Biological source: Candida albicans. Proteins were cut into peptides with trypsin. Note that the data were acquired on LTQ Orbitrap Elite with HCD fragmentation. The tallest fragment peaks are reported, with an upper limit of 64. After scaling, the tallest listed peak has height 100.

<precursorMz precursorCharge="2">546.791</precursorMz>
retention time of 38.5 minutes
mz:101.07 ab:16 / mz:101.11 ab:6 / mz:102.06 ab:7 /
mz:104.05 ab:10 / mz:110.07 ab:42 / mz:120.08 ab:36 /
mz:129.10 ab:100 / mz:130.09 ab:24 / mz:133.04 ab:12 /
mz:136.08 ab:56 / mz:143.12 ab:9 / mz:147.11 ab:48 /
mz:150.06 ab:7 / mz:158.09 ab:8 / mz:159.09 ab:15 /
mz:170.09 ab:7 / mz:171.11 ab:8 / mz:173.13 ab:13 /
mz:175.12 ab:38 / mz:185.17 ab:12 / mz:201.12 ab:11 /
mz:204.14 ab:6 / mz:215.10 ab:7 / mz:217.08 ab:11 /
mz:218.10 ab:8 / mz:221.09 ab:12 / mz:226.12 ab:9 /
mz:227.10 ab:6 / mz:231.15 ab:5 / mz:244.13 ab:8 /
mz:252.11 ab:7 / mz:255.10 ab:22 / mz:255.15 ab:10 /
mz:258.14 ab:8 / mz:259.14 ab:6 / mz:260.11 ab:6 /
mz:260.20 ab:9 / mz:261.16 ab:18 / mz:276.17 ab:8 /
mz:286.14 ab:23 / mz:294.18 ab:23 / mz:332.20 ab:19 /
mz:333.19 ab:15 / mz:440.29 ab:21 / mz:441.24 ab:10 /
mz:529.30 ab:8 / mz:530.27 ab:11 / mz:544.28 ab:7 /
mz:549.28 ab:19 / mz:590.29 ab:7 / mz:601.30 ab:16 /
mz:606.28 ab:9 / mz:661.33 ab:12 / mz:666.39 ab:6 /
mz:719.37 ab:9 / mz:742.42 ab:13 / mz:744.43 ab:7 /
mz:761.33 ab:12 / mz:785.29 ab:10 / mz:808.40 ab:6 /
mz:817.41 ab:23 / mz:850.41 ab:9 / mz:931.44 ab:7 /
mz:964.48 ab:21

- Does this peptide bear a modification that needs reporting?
  Modifications to report: none.

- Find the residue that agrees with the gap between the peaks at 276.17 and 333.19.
  That is a gap of 57.02, so it matches glycine (G) (residue mass 57.02).

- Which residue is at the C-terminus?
  Arginine, R.

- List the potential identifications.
  KFGVEEVER (confidence 99%)

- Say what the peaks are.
  175.12 (y1); 817.41 (y7); 964.48 (y8); 276.17 (b2); 333.19 (b3); 158.09 (y1-NH3); 259.14 (b2-NH3); 544.28 (b5-NH3); 101.11 (a1); 102.06 (Imm-E); 120.08 (Imm-F)

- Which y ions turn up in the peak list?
  y1, y7 and y8.

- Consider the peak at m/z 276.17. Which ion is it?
  m/z 276.17 is assigned as b2, that is, the first 2 residues (KF), charge 1+.

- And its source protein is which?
  mRNA-binding protein (CAALFM_C701030CA, A0A1D8PQQ7), residues 992 to 1000.

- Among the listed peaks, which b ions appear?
  b2 and b3.